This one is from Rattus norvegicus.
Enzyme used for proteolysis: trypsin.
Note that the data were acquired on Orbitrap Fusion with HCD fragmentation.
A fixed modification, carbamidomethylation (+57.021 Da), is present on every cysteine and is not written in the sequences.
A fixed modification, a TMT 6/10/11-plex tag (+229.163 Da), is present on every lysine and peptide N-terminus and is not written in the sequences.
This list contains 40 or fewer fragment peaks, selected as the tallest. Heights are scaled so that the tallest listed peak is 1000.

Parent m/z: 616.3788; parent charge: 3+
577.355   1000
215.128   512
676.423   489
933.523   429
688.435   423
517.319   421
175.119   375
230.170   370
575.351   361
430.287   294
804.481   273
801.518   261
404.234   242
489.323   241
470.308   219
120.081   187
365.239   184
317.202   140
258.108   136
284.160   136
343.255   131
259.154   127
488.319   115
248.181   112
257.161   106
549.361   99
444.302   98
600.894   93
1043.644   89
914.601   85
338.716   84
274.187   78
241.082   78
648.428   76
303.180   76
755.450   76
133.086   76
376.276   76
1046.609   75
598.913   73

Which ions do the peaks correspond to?
120.081: imm. F
175.119: y1
230.170: whole tag
257.161: y2-17
258.108: internal QE
274.187: y2
317.202: b1
430.287: b2
470.308: y4-18
488.319: y4
549.361: a3
575.351: y5
577.355: b3
648.428: a4
676.423: b4
688.435: y6
801.518: y7
804.481: b5
914.601: y8
933.523: b6
1043.644: y9
1046.609: b7

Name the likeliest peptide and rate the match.
- SLFVQELLLSTLVR: confident

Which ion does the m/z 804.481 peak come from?
m/z 804.481 is identified as b5, representing the first 5 residues (SLFVQ), charge 1+.